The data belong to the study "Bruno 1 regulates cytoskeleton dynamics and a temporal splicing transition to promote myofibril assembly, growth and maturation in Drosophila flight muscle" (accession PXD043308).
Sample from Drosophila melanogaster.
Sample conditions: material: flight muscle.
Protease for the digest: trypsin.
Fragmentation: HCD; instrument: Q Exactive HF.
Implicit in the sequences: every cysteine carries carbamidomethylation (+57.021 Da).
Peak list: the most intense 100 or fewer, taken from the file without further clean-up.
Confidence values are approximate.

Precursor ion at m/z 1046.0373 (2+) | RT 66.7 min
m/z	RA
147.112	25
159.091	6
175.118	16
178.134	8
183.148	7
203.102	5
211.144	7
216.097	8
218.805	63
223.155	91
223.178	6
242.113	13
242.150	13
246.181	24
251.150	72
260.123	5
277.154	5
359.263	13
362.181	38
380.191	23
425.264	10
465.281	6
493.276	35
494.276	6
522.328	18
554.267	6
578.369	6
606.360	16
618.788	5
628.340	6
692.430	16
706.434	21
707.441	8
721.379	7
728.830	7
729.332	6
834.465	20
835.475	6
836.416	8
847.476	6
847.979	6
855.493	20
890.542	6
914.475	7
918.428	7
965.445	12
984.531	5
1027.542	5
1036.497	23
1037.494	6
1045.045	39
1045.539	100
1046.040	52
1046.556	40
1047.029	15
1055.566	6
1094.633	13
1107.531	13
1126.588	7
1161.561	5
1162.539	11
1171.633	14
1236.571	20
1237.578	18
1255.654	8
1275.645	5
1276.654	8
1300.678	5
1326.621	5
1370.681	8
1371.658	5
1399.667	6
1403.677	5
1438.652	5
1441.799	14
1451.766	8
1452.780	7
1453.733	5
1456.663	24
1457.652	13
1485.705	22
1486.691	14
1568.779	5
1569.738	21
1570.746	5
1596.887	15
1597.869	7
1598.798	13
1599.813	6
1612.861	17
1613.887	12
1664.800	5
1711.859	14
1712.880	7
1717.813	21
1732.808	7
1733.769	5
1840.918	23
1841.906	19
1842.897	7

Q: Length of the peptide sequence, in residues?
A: The peptide has 18 residues.

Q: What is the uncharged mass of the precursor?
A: By the relation M = (m/z − 1.00728) × 2, M is 2090.060 Da.

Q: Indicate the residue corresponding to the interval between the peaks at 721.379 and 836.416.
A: The spacing comes out at 115.037. That corresponds to aspartate (D), residue mass 115.027.

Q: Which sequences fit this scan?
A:
1. HIELIDDEAAEYGIYIVK: 0.99

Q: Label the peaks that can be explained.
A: 147.112 is y1 +K | 246.181 is y2 +V | 359.263 is y3 +I | 522.328 is y4 +Y | 692.430 is y6 +GI | 855.493 is y7 +Y | 984.531 is y8 +E | 1055.566 is y9 +A | 1255.654 is y11 +EA | 628.340 is y11(2+) | 1370.681 is y12 +D | 1485.705 is y13 +D | 1598.798 is y14 +I | 1711.859 is y15 +L | 1840.918 is y16 +E | 251.150 is b2 +HI | 380.191 is b3 +E | 493.276 is b4 +L | 606.360 is b5 +I | 721.379 is b6 +D | 836.416 is b7 +D | 965.445 is b8 +E | 1036.497 is b9 +A | 1107.531 is b10 +A | 554.267 is b10(2+) | 1236.571 is b11 +E | 618.788 is b11(2+) | 1456.663 is b13 +YG | 728.830 is b13(2+) | 1569.738 is b14 +I | 1732.808 is b15 +Y | 362.181 is b3-H2O | 1438.652 is b13-H2O | 223.155 is a2 | 465.281 is a4 | 578.369 is a5 | 1046.040 is prec(2+) | 277.154 is internal-IY | 494.276 is b4 13C | 729.332 is b13(2+) 13C | 1037.494 is b9 13C | 1237.578 is b11 13C | 1570.746 is b14 13C | 1599.813 is y14 13C

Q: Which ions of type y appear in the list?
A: y1, y2, y3, y4, y6, y7, y8, y9, y11, y12, y13, y14, y15 and y16.